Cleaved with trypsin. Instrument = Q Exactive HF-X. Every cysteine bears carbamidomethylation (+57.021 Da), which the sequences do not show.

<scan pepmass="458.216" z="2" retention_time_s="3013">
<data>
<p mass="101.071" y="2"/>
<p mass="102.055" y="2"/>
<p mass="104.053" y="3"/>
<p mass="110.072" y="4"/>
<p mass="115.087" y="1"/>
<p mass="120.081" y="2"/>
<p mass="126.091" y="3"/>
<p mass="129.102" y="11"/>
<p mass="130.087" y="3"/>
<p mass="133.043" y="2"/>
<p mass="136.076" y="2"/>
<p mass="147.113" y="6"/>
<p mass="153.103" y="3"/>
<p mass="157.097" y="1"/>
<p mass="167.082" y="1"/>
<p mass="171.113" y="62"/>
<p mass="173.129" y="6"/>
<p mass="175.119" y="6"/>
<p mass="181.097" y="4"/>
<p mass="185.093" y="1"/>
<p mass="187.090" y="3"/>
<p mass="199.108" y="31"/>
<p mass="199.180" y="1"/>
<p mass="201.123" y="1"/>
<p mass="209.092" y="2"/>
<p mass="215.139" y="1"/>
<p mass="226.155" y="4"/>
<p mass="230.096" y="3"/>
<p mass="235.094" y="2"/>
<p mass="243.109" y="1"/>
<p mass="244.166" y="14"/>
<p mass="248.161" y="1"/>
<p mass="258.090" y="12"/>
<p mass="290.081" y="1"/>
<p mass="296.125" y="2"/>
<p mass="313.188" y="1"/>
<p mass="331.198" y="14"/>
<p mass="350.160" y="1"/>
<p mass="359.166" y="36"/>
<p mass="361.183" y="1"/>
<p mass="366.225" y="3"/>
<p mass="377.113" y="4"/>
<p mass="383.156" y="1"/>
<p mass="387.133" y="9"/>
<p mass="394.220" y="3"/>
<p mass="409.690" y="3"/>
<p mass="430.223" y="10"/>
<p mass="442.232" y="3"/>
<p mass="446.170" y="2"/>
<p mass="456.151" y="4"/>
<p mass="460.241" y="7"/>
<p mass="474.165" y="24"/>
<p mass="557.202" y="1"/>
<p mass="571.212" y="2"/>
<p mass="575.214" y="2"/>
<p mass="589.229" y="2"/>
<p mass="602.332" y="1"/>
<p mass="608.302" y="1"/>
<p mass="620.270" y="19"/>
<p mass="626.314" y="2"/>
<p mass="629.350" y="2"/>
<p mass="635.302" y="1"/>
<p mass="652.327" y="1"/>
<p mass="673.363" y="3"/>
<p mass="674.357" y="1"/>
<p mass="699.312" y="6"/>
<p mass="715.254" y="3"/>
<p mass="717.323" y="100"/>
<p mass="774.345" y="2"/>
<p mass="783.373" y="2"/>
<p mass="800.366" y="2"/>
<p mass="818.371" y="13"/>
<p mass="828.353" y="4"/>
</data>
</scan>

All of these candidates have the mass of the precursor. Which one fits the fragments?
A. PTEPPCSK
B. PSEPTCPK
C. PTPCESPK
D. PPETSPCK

Best fit: C
How many b and y ions match? 6 for A, 5 for B, 10 for C and 3 for D.

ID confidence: 99%
Ion assignments:
  147.11 y_1
  244.17 y_2
  331.20 y_3
  460.24 y_4
  620.27 y_5
  717.32 y_6
  359.17 y_6 2+
  818.37 y_7
  409.69 y_7 2+
  199.11 b_2
  129.10 y_1-H2O
  130.09 y_1-NH3
  226.16 y_2-H2O
  313.19 y_3-H2O
  442.23 y_4-H2O
  699.31 y_6-H2O
  350.16 y_6-H2O 2+
  800.37 y_7-H2O
  181.10 b_2-H2O
  171.11 a_2
  157.10 internal SP-CO
  167.08 internal SP-H2O
  185.09 internal SP
  230.10 internal PC-CO
  258.09 internal PC
  290.08 internal CE
  377.11 internal CES
  387.13 internal PCE
  474.17 internal PCES
  102.06 Imm-E
  133.04 Imm-C(cam)